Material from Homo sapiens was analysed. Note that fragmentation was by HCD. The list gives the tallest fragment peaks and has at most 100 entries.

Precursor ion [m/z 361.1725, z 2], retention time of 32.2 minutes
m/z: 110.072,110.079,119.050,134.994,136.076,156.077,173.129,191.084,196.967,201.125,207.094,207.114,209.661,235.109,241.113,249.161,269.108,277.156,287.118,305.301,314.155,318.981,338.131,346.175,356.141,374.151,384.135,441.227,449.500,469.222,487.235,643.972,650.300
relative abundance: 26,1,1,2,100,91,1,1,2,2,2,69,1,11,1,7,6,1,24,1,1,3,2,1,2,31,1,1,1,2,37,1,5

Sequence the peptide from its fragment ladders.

The precursor at m/z 361.1725, charge 2+, has a neutral mass of 720.330 Da.

Take water plus a proton (19.018) as the start and read the y series from the C-terminus:
y1 156.077: +137.059 = H
y2 287.118: +131.041 = M
y3 374.151: +87.033 = S
y4 487.235: +113.084 = L/I
y5 650.300: +163.065 = Y
The last y ion falls 71.04 short of MH+, which corresponds to A

Peptide matched to the spectrum: AYISMH, computed mass 720.326 Da. Note that the steps do not separate L from I.

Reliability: confident, 99%
What each peak is: imm H (110.07); imm Y (136.08); y1 (156.08); internal IS-CO (173.13); internal IS (201.13); a2 (207.11); b2 (235.11); internal YI-CO (249.16); y2-H2O (269.11); internal YI (277.16); y2 (287.12); y3-H2O (356.14); y3 (374.15); y4-H2O (469.22); y4 (487.24); y5 (650.30)